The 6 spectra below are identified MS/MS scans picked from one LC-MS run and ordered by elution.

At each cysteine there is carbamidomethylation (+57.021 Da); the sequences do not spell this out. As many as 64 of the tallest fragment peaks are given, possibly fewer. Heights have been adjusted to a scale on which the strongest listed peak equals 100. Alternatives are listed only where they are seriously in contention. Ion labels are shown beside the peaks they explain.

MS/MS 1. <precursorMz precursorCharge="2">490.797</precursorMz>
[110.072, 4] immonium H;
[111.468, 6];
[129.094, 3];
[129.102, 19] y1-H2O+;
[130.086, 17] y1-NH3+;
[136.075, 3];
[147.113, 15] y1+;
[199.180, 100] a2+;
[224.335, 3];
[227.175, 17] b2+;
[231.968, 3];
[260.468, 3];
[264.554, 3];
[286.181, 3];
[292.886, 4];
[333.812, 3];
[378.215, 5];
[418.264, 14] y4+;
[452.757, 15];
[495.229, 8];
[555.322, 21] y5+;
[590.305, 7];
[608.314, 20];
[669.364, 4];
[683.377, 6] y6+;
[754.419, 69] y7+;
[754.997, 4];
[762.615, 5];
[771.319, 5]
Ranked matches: {"LIAQHSAIK": "almost certain"}
Theoretical neutral mass: 979.5815 Da | Organism: Homo sapiens

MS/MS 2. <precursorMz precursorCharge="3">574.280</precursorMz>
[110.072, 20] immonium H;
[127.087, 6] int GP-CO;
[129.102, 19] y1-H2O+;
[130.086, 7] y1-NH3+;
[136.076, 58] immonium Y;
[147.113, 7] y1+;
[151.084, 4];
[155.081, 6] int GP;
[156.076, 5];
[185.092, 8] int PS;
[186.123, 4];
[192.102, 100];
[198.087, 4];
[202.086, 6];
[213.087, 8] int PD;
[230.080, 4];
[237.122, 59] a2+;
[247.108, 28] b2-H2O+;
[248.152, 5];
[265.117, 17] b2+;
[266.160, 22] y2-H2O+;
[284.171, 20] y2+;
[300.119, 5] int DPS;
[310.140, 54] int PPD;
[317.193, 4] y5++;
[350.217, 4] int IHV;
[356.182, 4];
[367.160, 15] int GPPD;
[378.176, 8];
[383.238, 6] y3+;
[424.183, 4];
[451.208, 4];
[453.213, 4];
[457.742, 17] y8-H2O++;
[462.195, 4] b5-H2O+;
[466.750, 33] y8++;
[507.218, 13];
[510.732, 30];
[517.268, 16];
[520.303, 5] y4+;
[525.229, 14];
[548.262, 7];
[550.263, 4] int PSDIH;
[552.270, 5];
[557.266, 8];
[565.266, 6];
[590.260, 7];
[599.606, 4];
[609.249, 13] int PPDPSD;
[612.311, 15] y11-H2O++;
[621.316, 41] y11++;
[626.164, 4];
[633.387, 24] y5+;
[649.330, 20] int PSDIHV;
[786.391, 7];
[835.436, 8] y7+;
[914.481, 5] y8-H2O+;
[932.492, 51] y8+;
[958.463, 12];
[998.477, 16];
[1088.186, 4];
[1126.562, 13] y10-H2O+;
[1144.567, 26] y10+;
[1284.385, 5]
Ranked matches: {"YTTGGPPDPSDIHVHK": "almost certain"}
Theoretical neutral mass: 1719.8216 Da | Organism: Homo sapiens

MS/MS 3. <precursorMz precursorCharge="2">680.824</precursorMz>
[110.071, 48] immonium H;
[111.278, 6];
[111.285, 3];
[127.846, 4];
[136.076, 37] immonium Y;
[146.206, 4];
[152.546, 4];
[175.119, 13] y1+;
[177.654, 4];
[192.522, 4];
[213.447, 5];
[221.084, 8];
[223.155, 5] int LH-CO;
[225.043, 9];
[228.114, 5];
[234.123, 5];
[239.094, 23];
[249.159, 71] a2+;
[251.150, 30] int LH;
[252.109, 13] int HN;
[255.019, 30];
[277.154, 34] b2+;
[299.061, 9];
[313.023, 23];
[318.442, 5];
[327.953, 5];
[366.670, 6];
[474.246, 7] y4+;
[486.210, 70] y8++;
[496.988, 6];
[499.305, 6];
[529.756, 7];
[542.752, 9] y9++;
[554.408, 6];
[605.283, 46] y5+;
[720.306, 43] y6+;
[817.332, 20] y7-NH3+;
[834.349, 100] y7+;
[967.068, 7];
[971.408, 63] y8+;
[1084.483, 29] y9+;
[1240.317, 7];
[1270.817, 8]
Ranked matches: {"YLLHNDMNNAR": "almost certain"}
Theoretical neutral mass: 1359.6354 Da | Organism: Homo sapiens

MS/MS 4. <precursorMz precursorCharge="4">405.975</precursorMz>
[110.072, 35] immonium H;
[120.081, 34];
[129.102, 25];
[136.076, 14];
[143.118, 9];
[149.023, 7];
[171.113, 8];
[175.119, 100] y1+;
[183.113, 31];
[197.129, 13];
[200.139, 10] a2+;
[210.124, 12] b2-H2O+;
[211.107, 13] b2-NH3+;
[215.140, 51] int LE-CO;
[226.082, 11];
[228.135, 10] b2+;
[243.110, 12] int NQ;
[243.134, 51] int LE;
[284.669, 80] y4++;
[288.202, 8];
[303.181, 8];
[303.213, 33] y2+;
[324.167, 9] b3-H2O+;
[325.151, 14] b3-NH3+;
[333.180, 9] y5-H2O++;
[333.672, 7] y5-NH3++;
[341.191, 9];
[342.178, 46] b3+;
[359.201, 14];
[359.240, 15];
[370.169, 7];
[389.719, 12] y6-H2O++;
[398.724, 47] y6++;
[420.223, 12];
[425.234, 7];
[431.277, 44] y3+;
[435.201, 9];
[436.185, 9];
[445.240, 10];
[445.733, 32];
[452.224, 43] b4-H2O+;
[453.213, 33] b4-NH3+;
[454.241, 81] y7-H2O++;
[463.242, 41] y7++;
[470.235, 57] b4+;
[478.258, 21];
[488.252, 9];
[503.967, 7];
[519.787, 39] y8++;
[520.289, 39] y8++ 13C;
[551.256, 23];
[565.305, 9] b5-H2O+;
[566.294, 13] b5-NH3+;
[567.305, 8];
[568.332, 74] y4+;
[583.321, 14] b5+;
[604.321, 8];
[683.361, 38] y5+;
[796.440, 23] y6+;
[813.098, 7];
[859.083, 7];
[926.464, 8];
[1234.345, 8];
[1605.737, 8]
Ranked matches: {"QVNQLLELDHQKR": "almost certain"}
Theoretical neutral mass: 1619.8744 Da | Organism: Homo sapiens

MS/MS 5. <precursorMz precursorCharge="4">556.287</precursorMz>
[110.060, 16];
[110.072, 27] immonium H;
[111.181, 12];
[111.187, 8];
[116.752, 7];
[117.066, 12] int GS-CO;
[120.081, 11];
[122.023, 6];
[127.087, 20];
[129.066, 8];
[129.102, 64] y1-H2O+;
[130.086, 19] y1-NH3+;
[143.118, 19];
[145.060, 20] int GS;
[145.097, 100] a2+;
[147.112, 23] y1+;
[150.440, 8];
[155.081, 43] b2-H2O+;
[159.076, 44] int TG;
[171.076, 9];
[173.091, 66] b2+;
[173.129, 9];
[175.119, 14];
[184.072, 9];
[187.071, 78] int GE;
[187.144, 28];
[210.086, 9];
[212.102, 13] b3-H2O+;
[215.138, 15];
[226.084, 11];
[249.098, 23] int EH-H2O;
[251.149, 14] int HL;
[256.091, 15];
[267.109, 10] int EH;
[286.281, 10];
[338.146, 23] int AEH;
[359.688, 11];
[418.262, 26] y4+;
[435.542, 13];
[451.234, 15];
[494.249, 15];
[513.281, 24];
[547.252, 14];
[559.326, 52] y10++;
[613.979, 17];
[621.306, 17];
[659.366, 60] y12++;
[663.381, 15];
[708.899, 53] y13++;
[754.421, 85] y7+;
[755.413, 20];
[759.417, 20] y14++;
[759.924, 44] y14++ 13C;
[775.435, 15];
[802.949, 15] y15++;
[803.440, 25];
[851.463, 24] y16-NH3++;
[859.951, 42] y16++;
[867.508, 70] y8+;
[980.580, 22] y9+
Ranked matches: {"ATGSGENSTVAEHLIAQHSAIK picked at isotope +1": "highly likely"}
Theoretical neutral mass: 2220.1135 Da | Organism: Homo sapiens

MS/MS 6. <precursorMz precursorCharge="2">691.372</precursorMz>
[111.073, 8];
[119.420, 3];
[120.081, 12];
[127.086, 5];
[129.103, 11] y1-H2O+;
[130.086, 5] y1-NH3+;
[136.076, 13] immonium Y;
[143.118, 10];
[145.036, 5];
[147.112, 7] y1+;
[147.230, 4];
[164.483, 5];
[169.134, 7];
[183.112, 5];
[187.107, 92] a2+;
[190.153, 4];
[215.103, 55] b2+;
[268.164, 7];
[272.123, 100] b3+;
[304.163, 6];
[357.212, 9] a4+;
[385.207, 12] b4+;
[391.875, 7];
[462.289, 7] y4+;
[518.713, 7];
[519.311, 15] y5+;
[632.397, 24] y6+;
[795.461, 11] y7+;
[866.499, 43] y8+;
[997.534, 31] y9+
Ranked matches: {"DVGLMAYLGTITK": "almost certain"}
Theoretical neutral mass: 1380.7323 Da | Organism: Homo sapiens

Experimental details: The sample was sourced from Homo sapiens. The fragmentation method was HCD.